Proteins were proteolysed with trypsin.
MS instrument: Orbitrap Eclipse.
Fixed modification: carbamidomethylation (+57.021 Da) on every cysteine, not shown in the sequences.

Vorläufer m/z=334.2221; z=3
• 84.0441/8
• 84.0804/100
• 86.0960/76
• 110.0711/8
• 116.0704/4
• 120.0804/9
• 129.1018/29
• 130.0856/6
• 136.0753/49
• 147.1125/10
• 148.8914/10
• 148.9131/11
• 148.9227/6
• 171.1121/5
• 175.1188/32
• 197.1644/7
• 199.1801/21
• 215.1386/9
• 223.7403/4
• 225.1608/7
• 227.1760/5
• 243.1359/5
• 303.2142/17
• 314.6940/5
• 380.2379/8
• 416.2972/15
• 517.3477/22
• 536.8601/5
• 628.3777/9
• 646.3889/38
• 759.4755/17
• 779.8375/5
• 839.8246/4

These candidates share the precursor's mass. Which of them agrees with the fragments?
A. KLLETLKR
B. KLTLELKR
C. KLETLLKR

A = KLLETLKR.

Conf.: near certain, 99%
Fragment matches: 175.1188 y1, 303.2142 y2, 416.2972 y3, 517.3477 y4, 646.3889 y5, 759.4755 y6, 380.2379 y6^2, 628.3777 y5-H2O, 314.6940 y5-H2O^2, 225.1608 b2-NH3, 199.1801 internal LL-CO, 215.1386 internal TL, 227.1760 internal LL, 243.1359 internal LE, 84.0441 Imm-E-H2O, 84.0804 Imm-K-NH3, 86.0960 Imm-L/I